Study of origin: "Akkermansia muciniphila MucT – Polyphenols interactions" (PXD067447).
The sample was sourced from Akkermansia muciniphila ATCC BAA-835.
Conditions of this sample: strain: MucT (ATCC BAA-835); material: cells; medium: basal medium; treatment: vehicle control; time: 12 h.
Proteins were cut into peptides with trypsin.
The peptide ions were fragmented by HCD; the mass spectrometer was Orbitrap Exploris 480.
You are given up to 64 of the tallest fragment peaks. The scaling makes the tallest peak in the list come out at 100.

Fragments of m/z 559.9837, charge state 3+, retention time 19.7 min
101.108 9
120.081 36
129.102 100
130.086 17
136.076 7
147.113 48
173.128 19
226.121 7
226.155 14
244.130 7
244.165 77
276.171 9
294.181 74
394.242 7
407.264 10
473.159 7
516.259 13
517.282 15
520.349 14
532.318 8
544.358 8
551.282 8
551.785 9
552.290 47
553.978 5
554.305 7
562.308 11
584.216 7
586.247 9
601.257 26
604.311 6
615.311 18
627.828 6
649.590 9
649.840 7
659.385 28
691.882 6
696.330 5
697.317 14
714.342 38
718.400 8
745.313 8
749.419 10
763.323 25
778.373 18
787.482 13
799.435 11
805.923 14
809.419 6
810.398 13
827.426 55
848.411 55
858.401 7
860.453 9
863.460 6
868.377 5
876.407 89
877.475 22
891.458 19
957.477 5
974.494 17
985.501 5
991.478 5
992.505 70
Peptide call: TERLDYLKDQLRK - confident, 99%
Elemental formula: C73H124N22O23; Intensity explained: 25%; Measured neutral mass: 1676.929 Da; Residues the ladder does not order: T1-D5, Q10-R12
Interpreted peaks: 101.108 is immonium K | 129.102 is y1-H2O | 130.086 is y1-NH3 | 136.076 is immonium Y | 147.113 is y1 | 394.242 is y6++ | 532.318 is y8++ | 544.358 is y4 | 553.978 is p-H2O+++ | 554.305 is p-NH3+++ | 615.311 is b5 | 659.385 is y5 | 778.373 is b6 | 787.482 is y6 | 863.460 is a7 | 891.458 is b7
Likely co-fragmented peptide: KDQNDLIFK (2+, m/z 560.81): 244.130 is b2 | 294.181 is y2 | 407.264 is y3 | 520.349 is y4 | 601.257 is b5 | 714.342 is b6 | 749.419 is y6 | 827.426 is b7 | 877.475 is y7 | 974.494 is b8 | 992.505 is y8